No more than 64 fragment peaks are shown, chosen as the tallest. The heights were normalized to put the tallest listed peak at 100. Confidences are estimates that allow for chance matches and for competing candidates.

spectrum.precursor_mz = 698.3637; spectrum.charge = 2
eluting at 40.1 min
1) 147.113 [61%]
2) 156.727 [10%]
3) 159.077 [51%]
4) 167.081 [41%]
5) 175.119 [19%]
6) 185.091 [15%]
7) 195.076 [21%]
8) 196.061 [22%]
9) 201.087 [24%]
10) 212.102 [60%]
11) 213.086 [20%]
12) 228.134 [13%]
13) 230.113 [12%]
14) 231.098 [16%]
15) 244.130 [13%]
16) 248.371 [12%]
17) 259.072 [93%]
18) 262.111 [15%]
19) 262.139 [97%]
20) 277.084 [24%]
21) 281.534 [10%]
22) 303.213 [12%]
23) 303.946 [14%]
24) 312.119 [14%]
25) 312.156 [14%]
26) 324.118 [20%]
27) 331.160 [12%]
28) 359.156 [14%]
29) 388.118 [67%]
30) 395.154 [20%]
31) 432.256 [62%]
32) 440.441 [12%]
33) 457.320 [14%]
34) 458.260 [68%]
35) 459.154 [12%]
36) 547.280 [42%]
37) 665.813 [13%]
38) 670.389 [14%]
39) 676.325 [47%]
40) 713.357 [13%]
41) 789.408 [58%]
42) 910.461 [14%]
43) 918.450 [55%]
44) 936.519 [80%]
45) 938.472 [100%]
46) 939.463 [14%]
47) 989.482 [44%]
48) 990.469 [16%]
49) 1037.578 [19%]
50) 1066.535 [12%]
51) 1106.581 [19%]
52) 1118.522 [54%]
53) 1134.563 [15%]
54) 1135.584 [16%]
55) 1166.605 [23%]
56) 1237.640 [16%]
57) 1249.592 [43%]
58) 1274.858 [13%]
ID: ASAETPRPQPVDK, 0.99
Elemental formula: C59H98N18O21 | Monoisotopic mass: 1394.7154 Da | Precursor mass error: -1.8 ppm | Matched intensity: 40% | Backbone bonds with an ion: 8 of 12 | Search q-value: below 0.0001 | From protein: RING finger protein 214 (RNF214, Q8ND24) | Precursor neutral mass: 1394.713 Da | Residues the ladder does not order: A1-S2, P6-R7, P8-Q9, P10-V11
Identified fragments:
938.472	b9
262.139	y2
936.519	y8
458.260	y4
147.113	y1
212.102	b3-H2O
159.077	b2
1249.592	b12
1166.605	y10
1037.578	y9
1237.640	y11
312.156	internal PVD
359.156	b4
244.130	y2-H2O
713.357	b7
230.113	b3
331.160	a4

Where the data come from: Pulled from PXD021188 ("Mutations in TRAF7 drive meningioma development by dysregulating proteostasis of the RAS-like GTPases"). Sample from Homo sapiens. Tryptic digests of meningeal cells; about 3 µg peptides on an Ultimate 3000 RSLCnano with in-house C18 column and 140 min gradient, coupled to a Q Exactive HF; data-dependent top-16 acquisition, positive mode, HCD. Conditions of this sample: material: primary meningeal cells; extract: tryptic digest, total proteome. Digestion: trypsin. The mass spectrometer was Q Exactive HF.